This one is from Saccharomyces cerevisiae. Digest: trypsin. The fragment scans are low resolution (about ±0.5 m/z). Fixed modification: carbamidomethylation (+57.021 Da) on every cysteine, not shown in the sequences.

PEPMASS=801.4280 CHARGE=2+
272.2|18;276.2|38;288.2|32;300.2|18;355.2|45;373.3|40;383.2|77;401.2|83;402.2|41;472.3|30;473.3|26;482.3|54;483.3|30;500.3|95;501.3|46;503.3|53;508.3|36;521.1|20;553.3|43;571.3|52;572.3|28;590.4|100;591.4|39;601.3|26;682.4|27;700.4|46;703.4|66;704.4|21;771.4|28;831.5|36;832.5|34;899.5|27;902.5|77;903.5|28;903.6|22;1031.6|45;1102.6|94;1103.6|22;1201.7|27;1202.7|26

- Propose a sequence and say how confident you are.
  AESLVAEAQLSNITR
Conf.: 0.99

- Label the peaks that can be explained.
  y5 590.4; b5 500.3; y10 1102.6; b4 401.2; y8 902.5; b4-H2O 383.2; y6 703.4; b5-H2O 482.3; y4 503.3; b6 571.3; b7 700.4; y9 1031.6; b6-H2O 553.3; a4 373.3; y5 isotope 591.4; y2 276.2; y7 831.5; b3 288.2; a5 472.3; y8 isotope 903.5; b8 771.4; y11 1201.7; b7-H2O 682.4; b9 899.5; y11²⁺ 601.3; y11 isotope 1202.7; y10 isotope 1103.6; y6 isotope 704.4

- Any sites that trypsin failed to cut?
  The peptide contains none.

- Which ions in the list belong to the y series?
  y2, y4, y5, y6, y7, y8, y9, y10 and y11.